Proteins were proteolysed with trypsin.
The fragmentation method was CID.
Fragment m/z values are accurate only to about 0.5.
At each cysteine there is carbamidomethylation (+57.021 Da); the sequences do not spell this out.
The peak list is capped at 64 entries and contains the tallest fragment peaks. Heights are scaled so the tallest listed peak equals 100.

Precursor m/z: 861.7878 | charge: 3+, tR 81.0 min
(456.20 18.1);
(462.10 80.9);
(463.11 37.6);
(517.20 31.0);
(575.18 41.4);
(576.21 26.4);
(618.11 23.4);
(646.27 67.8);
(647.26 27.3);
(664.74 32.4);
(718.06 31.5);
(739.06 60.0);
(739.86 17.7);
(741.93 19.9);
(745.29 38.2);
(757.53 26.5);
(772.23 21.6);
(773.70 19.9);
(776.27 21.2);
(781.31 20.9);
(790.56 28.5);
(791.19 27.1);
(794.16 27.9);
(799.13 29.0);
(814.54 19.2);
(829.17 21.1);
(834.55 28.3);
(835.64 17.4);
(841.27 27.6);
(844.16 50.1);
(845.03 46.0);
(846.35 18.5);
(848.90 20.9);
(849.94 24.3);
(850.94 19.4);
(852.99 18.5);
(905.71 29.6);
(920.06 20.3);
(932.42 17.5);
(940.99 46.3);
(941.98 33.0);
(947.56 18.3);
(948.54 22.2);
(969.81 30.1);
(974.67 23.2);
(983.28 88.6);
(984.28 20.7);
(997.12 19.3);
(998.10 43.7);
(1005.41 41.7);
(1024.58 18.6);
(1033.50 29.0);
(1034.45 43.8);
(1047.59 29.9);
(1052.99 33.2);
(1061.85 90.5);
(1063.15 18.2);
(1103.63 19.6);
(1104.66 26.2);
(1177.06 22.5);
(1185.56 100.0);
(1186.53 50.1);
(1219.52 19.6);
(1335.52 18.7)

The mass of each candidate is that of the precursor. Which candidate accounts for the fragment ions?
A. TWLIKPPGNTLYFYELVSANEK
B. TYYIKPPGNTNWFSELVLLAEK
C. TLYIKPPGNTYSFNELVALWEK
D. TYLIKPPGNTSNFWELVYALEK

C. The number of matched b and y ions is 6 for A, 6 for B, 16 for C and 6 for D.

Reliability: confident, 99%
Identified fragments: y3 (462.10), y4 (575.18), y5 (646.27), y6 (745.29), y17++ (983.28), y19++ (1103.63), y20++ (1185.56), b13++ (741.93), b14++ (799.13), b16++ (920.06), b17++ (969.81), b18++ (1005.41), b19++ (1061.85), b21++ (1219.52), y11 or b12 (1335.52), y5 isotope (647.26)